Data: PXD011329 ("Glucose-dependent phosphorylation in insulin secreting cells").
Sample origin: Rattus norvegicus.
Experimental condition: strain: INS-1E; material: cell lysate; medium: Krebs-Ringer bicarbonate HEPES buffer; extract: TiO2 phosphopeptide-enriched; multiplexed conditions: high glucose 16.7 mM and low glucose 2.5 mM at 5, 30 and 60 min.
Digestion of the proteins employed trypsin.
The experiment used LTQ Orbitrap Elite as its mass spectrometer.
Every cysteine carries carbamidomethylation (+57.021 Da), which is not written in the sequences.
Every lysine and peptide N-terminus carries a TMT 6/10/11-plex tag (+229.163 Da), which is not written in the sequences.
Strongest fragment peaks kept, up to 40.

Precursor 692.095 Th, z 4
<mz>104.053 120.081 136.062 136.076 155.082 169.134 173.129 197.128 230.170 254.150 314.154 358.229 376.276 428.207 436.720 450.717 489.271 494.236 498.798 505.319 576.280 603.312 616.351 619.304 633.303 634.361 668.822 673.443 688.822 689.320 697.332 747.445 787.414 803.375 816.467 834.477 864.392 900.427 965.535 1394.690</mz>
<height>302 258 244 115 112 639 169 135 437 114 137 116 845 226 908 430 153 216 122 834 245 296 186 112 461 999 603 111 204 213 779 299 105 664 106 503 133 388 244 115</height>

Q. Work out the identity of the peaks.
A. M immonium (104.053); internal PG (155.082); internal PV-CO (169.134); internal PV (197.128); cleaved tag (230.170); internal GPV (254.150); b1 (358.229); y1 (376.276); b2 (489.271); internal PPGNAG (494.236); y2 (505.319); b3 (603.312); y3-H2O (616.351); y3 (634.361); y4 (747.445); b5-H3PO4 (803.375); y5-H2O (816.467); y5 (834.477); b6-H3PO4 (900.427)

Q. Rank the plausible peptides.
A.
* QMNMS[Phospho]PPPGNAGPVIMSLEEK 99%